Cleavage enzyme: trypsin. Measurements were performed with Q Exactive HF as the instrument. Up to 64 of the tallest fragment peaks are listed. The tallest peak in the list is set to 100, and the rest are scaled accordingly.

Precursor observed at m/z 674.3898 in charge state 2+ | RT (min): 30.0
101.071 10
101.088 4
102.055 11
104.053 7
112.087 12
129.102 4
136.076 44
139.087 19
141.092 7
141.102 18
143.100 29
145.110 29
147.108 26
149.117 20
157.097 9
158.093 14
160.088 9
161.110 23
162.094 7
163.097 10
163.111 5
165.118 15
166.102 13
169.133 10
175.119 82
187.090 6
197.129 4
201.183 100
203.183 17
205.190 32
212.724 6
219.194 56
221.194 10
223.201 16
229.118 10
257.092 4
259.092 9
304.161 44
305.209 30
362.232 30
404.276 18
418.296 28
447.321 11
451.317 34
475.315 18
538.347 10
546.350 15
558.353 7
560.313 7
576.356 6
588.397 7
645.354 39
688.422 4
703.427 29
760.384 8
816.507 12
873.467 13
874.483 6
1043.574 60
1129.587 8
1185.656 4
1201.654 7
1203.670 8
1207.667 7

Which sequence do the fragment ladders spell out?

The precursor ion (m/z 674.3898, charge 2+) has a neutral mass of 1346.765 Da.

Take water plus a proton (19.018) as the start and read the y series from the C-terminus:
y1 175.119: +156.101 = R
y2 304.161: +129.042 = E
y(n) 645.354: +341.193 = an open gap
y(n) 760.384: +115.030 = D
y(n) 873.467: +113.083 = L/I
Step from the final y ion to the whole peptide (MH+): 474.31 = maybe A + V, or G + L/I, after taking off the terminal +304.21; order not shown

b series, read from the N-terminus, beginning at a proton (1.007):
b1 362.232: +361.225 = G with the terminal +304.21
b2 475.315: +113.083 = L/I
b3 588.397: +113.082 = L/I
b4 703.427: +115.030 = D
b5 816.507: +113.080 = L/I

Between the cleavages of b 816.507 and y 304.161, by the precursor mass: 228.11 = maybe D + L/I, or E + V, or M + P; order not shown

The steps fix [+304.2054]-GLLDL(228.11 Da)ER, where a mass stands for residues that they leave open. L stands for leucine or isoleucine, which have the same mass.

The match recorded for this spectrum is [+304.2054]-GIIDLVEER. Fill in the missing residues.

228.11 = VE (calculated 228.111)
Whole peptide: calculated 1346.771 Da, measured 1346.765.

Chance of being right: 99%
Peak assignments: 102.055 is immonium E | 112.087 is immonium R-NH3 | 158.093 is y1-NH3 | 175.119 is y1 | 304.161 is y2 | 305.209 is whole tag | 362.232 is b1 | 447.321 is a2 | 475.315 is b2 | 588.397 is b3 | 645.354 is y5 | 703.427 is b4 | 760.384 is y6 | 816.507 is b5 | 873.467 is y7